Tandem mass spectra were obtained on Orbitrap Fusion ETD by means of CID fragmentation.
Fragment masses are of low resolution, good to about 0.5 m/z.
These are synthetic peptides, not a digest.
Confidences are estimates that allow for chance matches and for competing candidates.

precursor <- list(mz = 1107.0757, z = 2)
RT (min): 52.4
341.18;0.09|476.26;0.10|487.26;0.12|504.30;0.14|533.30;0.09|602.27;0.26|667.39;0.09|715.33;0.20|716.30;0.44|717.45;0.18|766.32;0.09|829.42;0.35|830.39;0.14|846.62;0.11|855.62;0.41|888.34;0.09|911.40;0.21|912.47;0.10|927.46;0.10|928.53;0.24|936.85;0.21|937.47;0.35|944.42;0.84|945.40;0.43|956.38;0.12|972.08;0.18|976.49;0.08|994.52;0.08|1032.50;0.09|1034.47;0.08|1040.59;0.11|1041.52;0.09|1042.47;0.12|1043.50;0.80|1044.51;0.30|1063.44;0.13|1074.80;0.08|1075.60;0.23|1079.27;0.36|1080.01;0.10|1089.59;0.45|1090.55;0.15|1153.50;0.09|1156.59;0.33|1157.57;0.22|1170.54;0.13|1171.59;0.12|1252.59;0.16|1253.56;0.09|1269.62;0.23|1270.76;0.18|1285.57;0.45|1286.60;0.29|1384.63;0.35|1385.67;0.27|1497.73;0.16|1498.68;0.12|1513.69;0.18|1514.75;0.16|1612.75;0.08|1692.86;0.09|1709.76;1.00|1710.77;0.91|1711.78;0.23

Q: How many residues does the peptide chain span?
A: 19 residues long.

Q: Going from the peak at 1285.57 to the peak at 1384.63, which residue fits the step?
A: Taking the difference yields 99.06, in agreement with valine (V), residue mass 99.07.

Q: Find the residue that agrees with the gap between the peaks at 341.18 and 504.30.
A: The gap amounts to 163.12; the matching residue is tyrosine (Y) at residue mass 163.06.

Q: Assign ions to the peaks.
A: 602.27 y5 | 716.30 y6 | 944.42 y8 | 1043.50 y9 | 1156.59 y10 | 1285.57 y11 | 1384.63 y12 | 1513.69 y13 | 1612.75 y14 | 1709.76 y15 | 855.62 y15++ | 937.47 y16++ | 341.18 b3 | 504.30 b4 | 928.53 b8 | 1170.54 b10 | 1269.62 b11 | 1497.73 b13 | 927.46 y8-NH3 | 1692.86 y15-NH3 | 911.40 b8-NH3 | 1040.59 b9-NH3 | 1153.50 b10-NH3 | 1252.59 b11-NH3 | 476.26 a4 | 487.26 y4 or b4-NH3 | 829.42 y7 or b7 | 717.45 y6 13C | 912.47 b8-NH3 13C | 945.40 y8 13C | 1044.51 y9 13C | 1157.57 y10 13C | 1171.59 b10 13C | 1253.56 b11-NH3 13C | 1270.76 b11 13C | 1286.60 y11 13C | 1385.67 y12 13C | 1498.68 b13 13C | 1514.75 y13 13C | 1710.77 y15 13C

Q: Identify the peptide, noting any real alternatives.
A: LNLYPVEVEIVDINDNTPR
P(correct): 99%

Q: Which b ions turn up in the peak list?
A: b3, b4, b8, b10, b11 and b13.